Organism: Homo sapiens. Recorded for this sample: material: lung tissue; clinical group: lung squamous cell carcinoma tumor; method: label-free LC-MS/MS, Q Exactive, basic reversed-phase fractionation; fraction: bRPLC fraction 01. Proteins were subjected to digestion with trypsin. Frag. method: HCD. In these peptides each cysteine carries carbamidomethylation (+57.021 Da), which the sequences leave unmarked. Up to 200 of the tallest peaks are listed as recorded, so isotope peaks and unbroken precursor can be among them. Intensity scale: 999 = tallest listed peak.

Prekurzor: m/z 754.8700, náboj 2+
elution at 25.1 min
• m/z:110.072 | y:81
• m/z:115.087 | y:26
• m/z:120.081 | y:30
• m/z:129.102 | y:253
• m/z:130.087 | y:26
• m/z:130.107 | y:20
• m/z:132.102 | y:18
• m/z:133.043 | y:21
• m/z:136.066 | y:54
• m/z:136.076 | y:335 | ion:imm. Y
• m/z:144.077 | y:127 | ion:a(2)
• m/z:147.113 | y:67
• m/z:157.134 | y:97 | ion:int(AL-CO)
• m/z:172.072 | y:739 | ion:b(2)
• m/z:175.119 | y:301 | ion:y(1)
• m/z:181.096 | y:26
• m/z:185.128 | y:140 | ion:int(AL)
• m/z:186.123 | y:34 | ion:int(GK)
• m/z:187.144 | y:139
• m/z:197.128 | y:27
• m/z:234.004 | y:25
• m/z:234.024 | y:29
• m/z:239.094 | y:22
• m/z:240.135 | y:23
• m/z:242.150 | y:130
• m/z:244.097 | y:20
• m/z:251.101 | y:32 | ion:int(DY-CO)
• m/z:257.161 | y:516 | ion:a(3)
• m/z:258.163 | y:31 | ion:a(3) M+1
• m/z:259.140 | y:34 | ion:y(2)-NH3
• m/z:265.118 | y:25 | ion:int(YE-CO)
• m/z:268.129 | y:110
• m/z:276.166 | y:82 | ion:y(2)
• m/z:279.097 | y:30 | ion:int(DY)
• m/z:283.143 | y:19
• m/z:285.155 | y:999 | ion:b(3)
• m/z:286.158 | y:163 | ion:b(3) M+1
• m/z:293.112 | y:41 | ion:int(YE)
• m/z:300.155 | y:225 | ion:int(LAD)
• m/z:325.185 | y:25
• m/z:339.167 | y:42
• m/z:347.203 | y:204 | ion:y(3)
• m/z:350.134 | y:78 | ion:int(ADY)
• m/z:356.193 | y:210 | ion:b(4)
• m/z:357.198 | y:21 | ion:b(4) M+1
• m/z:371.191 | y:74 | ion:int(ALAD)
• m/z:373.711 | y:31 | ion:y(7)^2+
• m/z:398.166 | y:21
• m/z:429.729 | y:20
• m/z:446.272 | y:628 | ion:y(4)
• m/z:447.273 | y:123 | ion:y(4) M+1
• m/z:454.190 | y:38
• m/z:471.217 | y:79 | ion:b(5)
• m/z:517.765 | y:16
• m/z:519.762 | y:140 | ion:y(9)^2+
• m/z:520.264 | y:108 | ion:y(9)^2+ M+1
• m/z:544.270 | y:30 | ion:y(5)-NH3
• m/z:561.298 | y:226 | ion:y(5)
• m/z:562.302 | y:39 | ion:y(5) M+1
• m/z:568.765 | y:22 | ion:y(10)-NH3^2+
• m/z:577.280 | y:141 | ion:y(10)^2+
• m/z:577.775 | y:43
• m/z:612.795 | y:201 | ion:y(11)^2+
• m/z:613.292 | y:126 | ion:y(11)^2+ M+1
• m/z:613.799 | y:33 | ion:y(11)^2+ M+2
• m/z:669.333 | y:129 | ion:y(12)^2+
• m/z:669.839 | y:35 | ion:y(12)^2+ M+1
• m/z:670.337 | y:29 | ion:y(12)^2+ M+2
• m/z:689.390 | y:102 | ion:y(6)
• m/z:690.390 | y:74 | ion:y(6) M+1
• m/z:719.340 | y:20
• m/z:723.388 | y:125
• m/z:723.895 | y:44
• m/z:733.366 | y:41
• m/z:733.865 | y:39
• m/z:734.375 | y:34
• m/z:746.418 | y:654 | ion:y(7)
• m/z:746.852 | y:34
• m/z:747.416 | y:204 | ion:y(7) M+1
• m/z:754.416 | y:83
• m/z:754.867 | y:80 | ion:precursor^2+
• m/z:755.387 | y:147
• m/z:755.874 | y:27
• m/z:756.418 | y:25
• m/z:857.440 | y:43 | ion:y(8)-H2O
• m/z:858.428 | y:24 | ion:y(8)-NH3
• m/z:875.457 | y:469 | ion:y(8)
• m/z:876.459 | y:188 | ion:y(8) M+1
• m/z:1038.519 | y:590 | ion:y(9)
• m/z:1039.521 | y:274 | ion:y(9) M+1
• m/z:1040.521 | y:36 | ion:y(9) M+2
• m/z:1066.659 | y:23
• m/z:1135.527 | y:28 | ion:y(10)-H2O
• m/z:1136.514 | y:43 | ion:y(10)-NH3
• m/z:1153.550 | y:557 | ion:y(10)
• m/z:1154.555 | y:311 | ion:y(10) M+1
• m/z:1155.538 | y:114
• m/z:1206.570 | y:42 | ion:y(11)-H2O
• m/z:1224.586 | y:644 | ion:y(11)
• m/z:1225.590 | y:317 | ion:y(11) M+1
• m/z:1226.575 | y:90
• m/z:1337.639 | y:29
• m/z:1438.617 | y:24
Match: (carb)-GALADYEGKDVATR, confident
Chemical formula: C63H101N19O24 | Theoretical neutral mass: 1507.7267 Da | Intensity explained: 83% | Cleavages seen: 12 of 13 | From protein: Zinc finger protein 185 (ZNF185, O15231) | Protein positions: 403-416 | Stretches of unproven order: G1-A2